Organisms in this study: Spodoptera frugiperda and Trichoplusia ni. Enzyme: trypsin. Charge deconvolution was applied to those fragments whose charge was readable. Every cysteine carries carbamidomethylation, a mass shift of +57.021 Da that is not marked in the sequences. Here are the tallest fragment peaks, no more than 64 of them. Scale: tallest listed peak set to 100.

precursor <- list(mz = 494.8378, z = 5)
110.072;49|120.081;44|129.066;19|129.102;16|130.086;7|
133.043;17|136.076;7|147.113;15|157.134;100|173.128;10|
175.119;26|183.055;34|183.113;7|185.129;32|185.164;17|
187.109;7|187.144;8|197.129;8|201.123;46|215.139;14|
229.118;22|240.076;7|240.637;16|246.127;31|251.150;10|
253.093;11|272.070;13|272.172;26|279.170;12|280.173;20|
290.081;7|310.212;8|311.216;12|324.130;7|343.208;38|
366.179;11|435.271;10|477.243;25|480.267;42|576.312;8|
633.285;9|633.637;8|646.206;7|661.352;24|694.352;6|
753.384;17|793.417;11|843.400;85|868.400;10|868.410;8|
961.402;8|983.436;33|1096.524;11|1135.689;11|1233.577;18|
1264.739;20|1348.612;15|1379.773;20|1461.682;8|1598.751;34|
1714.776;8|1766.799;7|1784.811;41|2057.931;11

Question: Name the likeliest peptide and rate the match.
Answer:
#1 ALVECLADHLDHLDDCIHAPR: 99%

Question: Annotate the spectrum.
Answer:
| m/z | ion |
|---|---|
| 110.072 | imm(H) |
| 133.043 | imm(C(cam)) |
| 157.134 | a2 |
| 175.119 | y1 |
| 185.129 | b2 |
| 201.123 | int VE-CO |
| 229.118 | int VE |
| 240.637 | y4 2+ |
| 251.150 | int HL |
| 253.093 | int DH |
| 272.070 | int EC-H2O |
| 272.172 | y2 |
| 290.081 | int EC |
| 324.130 | int ADH |
| 343.208 | y3 |
| 366.179 | y9 3+ |
| 480.267 | y4 |
| 753.384 | y6 |
| 868.410 | y7 |
| 983.436 | y8 |
| 1096.524 | y9 |
| 1233.577 | y10 |
| 1348.612 | y11 |
| 1461.682 | y12 |
| 1598.751 | y13 |
| 1766.799 | y15-H2O |
| 1784.811 | y15 |
| 2057.931 | y17 |

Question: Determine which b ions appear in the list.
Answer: b2.